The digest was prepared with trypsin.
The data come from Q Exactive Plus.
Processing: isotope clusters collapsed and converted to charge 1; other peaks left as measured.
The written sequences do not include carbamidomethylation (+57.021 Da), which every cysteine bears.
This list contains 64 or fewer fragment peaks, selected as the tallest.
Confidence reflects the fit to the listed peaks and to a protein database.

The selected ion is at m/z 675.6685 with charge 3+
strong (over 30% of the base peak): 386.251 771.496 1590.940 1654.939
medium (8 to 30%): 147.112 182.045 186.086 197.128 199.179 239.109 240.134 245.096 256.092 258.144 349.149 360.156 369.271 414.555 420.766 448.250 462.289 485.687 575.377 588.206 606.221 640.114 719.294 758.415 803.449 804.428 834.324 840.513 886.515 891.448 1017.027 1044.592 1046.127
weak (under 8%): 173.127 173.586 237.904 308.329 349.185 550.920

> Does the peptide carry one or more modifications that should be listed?
Yes. Reportable: oxidation on M2.

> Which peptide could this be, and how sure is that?
DM(+15.99)QTNLDFGTDPVITTLK
How sure: very strong
Lower-ranked matches: -

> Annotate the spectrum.
y1 at 147.11, y4 at 462.29, y5 at 575.38, y7 at 771.50, y7 2+ at 386.25, y8 at 886.52, y10 at 1044.59, b5 at 606.22, b6 at 719.29, b7 at 834.32, y14-H2O 2+ at 758.42, b5-H2O at 588.21

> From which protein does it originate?
TonB-dependent receptor (SAMN05444388_10613, A0A1M5PR17), residues 514 to 531.

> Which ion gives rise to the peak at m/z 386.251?
m/z 386.251, ion y7 2+, the last 7 residues (PVITTLK), charge 2+.

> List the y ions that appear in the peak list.
y1, y4, y5, y7, y8 and y10.